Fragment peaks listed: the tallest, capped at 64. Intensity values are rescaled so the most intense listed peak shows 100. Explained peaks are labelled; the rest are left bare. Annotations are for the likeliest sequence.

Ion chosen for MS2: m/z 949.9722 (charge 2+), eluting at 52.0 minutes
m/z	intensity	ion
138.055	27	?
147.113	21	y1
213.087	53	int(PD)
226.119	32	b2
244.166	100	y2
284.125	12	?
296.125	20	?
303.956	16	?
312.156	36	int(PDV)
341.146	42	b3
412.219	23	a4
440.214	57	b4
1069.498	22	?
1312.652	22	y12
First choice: [Carbamidomethyl]-APDVFPLTIC[Carbamidomethyl]GNTPDPK
Estimated confidence: 40%
Alternative assignments: none in contention
Precursor neutral mass: 1897.930 Da

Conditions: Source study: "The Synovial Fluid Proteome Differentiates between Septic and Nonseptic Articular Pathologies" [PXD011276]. The origin of the sample is Equus caballus. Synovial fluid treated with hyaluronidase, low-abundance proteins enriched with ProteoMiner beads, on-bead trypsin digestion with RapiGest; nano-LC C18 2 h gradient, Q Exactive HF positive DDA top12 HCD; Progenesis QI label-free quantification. Conditions of this sample: material: synovial fluid; health: healthy; collection: post mortem, abattoir; extract: ProteoMiner low-abundance protein enrichment, on-bead tryptic digest. Protease for the digest: trypsin.